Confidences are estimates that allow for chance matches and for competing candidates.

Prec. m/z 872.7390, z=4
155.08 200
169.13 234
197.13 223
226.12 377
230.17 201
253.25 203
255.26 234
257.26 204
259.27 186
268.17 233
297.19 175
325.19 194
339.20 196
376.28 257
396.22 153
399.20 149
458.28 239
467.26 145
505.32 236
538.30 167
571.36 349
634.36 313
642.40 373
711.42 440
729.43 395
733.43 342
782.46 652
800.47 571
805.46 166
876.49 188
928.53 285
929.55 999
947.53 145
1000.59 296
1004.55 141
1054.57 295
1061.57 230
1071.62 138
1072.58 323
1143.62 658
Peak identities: y1 +K[+229.1629] 376.28, y2 +E 505.32, y3 +E 634.36, y4 +V 733.43, y6 +PV 929.55, y7 +A 1000.59, y8 +A 1071.62, b2 +[+229.1629]-DL 458.28, b3 +I 571.36, b4 +A 642.40, b5 +S 729.43, b6 +A 800.47, b8 +AG 928.53, b10 +SG 1072.58, b11 +A 1143.62, b5-H2O 711.42, b6-H2O 782.46, b10-H2O 1054.57, PG internal 155.08, PV-CO internal 169.13, PV internal 197.13, GAP internal 226.12, APV internal 268.17, PGAV internal 325.19, AAPV internal 339.20, PGAVA internal 396.22, PGAVAA internal 467.26, tag ion 230.17
Possible sequences:
1) [+229.1629]-DLIASAAGSGAPGAVAAAPVAAAGGAAAAAPVVEEK[+229.1629] (0.90)
Formula: C147[13C]8H257N39[15N]2O49 | Monoisotopic mass: 3486.9088 Da | Explained intensity: 81% | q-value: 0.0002 | Precursor neutral mass: 3486.927 Da

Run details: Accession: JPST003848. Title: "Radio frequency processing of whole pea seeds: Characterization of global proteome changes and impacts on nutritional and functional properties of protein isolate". The sample is from Lathyrus oleraceus subsp. oleraceus. Sample conditions: material: seed protein isolate. The enzyme used for digestion was trypsin. Acquisition was done on Q Exactive.